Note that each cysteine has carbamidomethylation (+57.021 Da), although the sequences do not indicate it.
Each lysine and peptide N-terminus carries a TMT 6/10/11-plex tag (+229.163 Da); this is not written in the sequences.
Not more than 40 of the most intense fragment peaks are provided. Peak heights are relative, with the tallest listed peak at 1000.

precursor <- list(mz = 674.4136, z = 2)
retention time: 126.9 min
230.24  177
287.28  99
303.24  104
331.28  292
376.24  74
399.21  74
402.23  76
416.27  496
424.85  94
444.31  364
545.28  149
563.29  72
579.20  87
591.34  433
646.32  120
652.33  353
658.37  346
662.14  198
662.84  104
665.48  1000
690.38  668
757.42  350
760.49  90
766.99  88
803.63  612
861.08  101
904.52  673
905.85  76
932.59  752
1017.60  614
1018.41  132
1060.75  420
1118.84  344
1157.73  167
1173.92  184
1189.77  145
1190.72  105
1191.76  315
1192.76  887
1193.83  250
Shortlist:
  TLFVLEQLR - very high
Modified residues: only the fixed ones
Elemental formula: C60[13C]4H107N14[15N]O16
Share of listed intensity explained: 65%
Bonds covered: 7 of 8
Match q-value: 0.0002
From protein: 26S proteasome non-ATPase regulatory subunit 12 (PAPYR_10374, A0ABQ8U633)
Protein positions: 152-160
Observed mass: 1346.813 Da
Order not fixed by the main ion series: L8-R9
What each peak is:
y4: 545.28
y5: 658.37
y6: 757.42
y7: 904.52
y8: 1017.60
b1: 331.28
b2: 444.31
b3: 591.34
b4: 690.38
b5: 803.63
b6: 932.59
b7: 1060.75
y3-NH3: 399.21
a1: 303.24
a3: 563.29
y3 or a2: 416.27
prec-H2O²⁺: 665.48
y8 M+1: 1018.41

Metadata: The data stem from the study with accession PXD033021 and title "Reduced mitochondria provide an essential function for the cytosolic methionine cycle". The sample was taken from Paratrimastix pyriformis. enzyme=trypsin. Instrument used: Orbitrap Fusion. Fragmentation used: CID. Expect fragment mass errors of up to 0.5 m/z.